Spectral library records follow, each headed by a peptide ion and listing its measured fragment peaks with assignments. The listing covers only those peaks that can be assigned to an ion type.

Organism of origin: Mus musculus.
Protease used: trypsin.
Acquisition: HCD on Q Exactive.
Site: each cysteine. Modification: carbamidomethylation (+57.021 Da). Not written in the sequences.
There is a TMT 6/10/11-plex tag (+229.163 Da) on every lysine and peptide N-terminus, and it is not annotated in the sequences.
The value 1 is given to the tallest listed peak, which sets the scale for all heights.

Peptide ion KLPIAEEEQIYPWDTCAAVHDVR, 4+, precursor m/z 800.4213
101.0714|0.07 Q immonium,
102.0554|0.06 E immonium,
110.0717|0.08 H immonium,
136.0758|0.51 Y immonium,
158.0924|0.04 y(1)-NH3,
159.0917|0.07 W immonium,
175.1190|0.19 y(1),
230.1702|0.23 whole tag,
240.0975|0.06 EQ-H2O internal,
253.0932|0.06 HD internal,
256.1442|0.14 PW-CO internal,
258.1085|0.04 EQ internal,
274.1873|0.82 y(2),
284.1393|0.16 PW internal,
294.2174|0.06 b(1) 2+,
350.7596|0.12 b(2) 2+,
389.2141|0.05 y(3),
399.1665|0.17 PWD internal,
399.2867|0.04 b(3) 2+,
455.8285|0.28 b(4) 2+,
491.3469|0.27 b(5) 2+,
500.2127|0.04 PWDT internal,
526.2740|0.10 y(4),
555.8683|0.46 b(6) 2+,
587.4286|0.16 b(1),
620.3891|0.57 b(7) 2+,
625.3412|0.07 y(5),
675.9033|0.03 b(8)-H2O 2+,
684.9103|0.66 b(8) 2+,
696.3792|0.11 y(6),
700.5111|0.12 b(2),
739.9346|0.06 b(9)-H2O 2+,
748.9396|1.00 b(9) 2+,
767.4142|0.10 y(7),
805.4807|0.15 b(10) 2+,
910.6480|0.04 b(4),
927.4471|0.08 y(8),
981.6832|0.03 b(5),
1028.4951|0.11 y(9),
1143.5209|0.10 y(10),
1368.8218|0.04 b(8),
1426.6558|0.09 y(12)
Reliability: 0.99